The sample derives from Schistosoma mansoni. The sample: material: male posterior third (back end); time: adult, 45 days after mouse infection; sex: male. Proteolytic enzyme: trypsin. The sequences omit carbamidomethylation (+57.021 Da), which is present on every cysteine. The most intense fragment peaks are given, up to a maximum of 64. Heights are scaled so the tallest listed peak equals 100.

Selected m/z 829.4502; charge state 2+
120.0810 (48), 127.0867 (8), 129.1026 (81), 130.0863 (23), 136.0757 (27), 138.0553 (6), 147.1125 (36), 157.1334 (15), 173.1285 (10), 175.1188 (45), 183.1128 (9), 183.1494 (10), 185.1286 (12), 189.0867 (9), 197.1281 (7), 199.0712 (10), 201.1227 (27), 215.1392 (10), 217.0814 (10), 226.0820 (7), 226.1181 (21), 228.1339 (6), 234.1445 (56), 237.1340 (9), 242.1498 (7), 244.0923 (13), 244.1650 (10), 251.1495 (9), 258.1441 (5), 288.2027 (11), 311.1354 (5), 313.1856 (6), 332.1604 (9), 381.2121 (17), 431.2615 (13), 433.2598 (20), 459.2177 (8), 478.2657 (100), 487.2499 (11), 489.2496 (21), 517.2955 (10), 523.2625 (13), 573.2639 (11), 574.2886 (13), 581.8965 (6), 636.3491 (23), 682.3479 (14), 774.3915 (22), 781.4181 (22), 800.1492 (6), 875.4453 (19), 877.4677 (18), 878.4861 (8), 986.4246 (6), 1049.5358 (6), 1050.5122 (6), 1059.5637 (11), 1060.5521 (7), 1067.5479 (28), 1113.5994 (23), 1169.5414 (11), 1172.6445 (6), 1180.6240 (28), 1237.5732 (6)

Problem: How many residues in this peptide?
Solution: It has 15 residues.

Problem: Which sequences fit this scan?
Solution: {"DKSTIHVTANIPFSK": "95%"}

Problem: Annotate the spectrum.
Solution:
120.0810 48 imm. F
127.0867 8 n/a
129.1026 81 y1-H2O
130.0863 23 y1-NH3
136.0757 27 n/a
138.0553 6 n/a
147.1125 36 y1
157.1334 15 n/a
173.1285 10 int VT-CO
175.1188 45 n/a
183.1128 9 int VT-H2O
183.1494 10 n/a
185.1286 12 n/a
189.0867 9 int ST
197.1281 7 int TI-H2O
199.0712 10 n/a
201.1227 27 int VT
215.1392 10 int TI
217.0814 10 n/a
226.0820 7 n/a
226.1181 21 b2-H2O
228.1339 6 int NI
234.1445 56 y2
237.1340 9 int HV
242.1498 7 n/a
244.0923 13 n/a
244.1650 10 n/a
251.1495 9 int IH
258.1441 5 n/a
288.2027 11 n/a
311.1354 5 n/a
313.1856 6 n/a
332.1604 9 int PFS
381.2121 17 y3
431.2615 13 n/a
433.2598 20 n/a
459.2177 8 n/a
478.2657 100 y4
487.2499 11 n/a
489.2496 21 n/a
517.2955 10 n/a
523.2625 13 n/a
573.2639 11 n/a
574.2886 13 n/a
581.8965 6 n/a
636.3491 23 n/a
682.3479 14 b6
774.3915 22 n/a
781.4181 22 b7
800.1492 6 n/a
875.4453 19 n/a
877.4677 18 y8
878.4861 8 n/a
986.4246 6 n/a
1049.5358 6 b10-H2O
1050.5122 6 b10-NH3
1059.5637 11 n/a
1060.5521 7 n/a
1067.5479 28 b10
1113.5994 23 y10
1169.5414 11 n/a
1172.6445 6 n/a
1180.6240 28 b11
1237.5732 6 n/a

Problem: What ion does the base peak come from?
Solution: What appears at m/z 478.2657 is y4, namely the last 4 residues (PFSK), charge 1+.

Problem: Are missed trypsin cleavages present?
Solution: 1 in total, after K2.

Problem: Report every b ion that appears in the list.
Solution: b6, b7, b10 and b11.